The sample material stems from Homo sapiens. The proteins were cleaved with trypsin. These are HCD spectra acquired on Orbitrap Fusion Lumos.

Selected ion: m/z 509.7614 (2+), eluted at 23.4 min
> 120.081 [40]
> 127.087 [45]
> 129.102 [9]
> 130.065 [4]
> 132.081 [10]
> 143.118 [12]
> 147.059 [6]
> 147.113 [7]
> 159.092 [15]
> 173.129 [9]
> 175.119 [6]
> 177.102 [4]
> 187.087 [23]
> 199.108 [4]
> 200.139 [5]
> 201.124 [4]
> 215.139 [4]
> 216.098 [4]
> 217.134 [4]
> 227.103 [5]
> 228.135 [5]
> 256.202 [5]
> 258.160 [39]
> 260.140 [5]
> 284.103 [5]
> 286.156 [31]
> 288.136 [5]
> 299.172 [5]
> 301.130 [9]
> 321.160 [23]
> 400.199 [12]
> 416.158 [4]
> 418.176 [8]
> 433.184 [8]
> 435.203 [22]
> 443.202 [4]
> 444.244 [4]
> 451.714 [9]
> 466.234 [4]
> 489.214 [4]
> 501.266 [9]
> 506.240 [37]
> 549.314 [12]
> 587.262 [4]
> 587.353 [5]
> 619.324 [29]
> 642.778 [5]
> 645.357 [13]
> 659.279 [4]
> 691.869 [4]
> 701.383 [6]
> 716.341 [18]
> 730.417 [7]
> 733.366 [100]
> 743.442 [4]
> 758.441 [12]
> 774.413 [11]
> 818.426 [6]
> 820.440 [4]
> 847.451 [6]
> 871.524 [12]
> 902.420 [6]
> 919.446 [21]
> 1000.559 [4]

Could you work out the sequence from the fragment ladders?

The precursor appears at m/z 509.7614 with charge 2+; its neutral mass is 1017.508 Da.

From a start of water plus a proton (19.018), the y ions read from the C-terminal end:
y1 147.113: +128.095 = K
y ion 321.160: +174.047 = maybe S + S
y ion 435.203: +114.043 = N
y ion 506.240: +71.037 = A
y ion 619.324: +113.084 = L/I
y ion 733.366: +114.042 = N
y ion 919.446: +186.080 = W
Going from the last y ion to the whole peptide (MH+): 99.07 = V

Stepping through the b ions from the N-terminus, beginning from a proton (1.007):
b2 286.156: +285.149 = a gap that could be E + R, or V + W
b3 400.199: +114.043 = N

Result: VWNLAN<174.047>K, incomplete where a mass is shown. L stands for leucine or isoleucine, which have the same mass.

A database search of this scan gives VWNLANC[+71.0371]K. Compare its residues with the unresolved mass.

174.047 Da is C[+71.0371], whose residues add up to 174.046.
Its calculated mass is 1017.507 Da, and the precursor gives 1017.508.

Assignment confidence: 90%
Assignments: 129.102 y1-H2O, 147.113 y1, 159.092 immonium W, 200.139 int(NL-CO), 228.135 int(NL), 258.160 a2, 286.156 b2, 299.172 int(NLA), 301.130 int(WN), 321.160 y2, 400.199 b3, 418.176 y3-NH3, 435.203 y3, 451.714 y7-NH3++, 489.214 y4-NH3, 506.240 y4, 619.324 y5, 716.341 y6-NH3, 733.366 y6, 902.420 y7-NH3, 919.446 y7